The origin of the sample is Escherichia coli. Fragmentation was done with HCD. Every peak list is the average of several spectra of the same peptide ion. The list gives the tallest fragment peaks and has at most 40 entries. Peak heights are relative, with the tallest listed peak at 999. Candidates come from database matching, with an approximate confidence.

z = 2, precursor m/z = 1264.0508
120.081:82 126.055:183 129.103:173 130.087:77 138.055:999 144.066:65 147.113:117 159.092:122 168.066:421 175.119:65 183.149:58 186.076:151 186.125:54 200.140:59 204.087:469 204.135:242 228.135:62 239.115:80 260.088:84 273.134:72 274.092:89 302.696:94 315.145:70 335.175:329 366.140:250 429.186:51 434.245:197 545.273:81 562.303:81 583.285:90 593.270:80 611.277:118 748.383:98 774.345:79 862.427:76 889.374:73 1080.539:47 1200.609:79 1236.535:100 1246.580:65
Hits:
1. DGSITHYDDNNQSAFNWQVMGK (99%)
Modified residues: none | Formula: C108H155N31O38S
Peak annotations:
147.113 → y1
204.135 → y2
335.175 → y3
434.245 → y4
562.303 → y5
748.383 → y6
862.427 → y7
1080.539 → y9
260.088 → b3
611.277 → b6
774.345 → b7
889.374 → b8
129.103 → y1-H2O
130.087 → y1-NH3
186.125 → y2-H2O
545.273 → y5-NH3
593.270 → b6-H2O
583.285 → a6
429.186 → int. NWQ
120.081 → immonium F
159.092 → immonium W